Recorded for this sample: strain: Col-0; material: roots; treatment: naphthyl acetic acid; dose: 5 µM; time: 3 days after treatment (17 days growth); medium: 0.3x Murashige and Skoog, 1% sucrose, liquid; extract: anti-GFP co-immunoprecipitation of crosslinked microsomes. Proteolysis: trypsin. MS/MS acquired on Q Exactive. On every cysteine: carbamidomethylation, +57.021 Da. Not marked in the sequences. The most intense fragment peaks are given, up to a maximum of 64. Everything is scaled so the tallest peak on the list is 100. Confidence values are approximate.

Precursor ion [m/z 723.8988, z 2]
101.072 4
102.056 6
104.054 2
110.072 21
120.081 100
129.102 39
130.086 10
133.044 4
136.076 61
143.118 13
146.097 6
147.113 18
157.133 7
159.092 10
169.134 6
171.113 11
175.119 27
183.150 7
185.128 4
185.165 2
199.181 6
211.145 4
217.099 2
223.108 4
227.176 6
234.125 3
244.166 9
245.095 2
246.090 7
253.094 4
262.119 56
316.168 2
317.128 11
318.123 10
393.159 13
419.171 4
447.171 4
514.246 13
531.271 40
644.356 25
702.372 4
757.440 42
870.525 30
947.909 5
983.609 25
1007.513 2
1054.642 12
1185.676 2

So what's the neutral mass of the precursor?
In daltons, 1445.783, from (m/z − 1.00728) × 2.

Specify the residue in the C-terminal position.
Arginine, written R.

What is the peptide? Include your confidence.
FNMALILLPVCR
Conf.: firm

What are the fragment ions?
Imm-M	104.054
Imm-F	120.081
Imm-C(cam)	133.044
internal AL-CO	157.133
y1	175.119
internal LP-CO	183.150
internal AL	185.128
internal LI-CO	199.181
internal LP	211.145
internal LI	227.176
a2	234.125
b2-NH3	245.095
internal NM	246.090
b2	262.119
internal MAL	316.168
internal NMA	317.128
y2-NH3	318.123
b3	393.159
b4-NH3	447.171
y4-NH3	514.246
y4	531.271
y5	644.356
y6	757.440
y7	870.525
y8	983.609
y9	1054.642
y10	1185.676

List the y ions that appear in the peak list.
y1, y4, y5, y6, y7, y8, y9 and y10.

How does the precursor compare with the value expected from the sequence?
A theoretical m/z of 723.9016 puts the error at -3.9 ppm.

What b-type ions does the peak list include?
b2 and b3.

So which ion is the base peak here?
Assignment for m/z 120.081: Imm-F, i.e. the immonium ion of phenylalanine.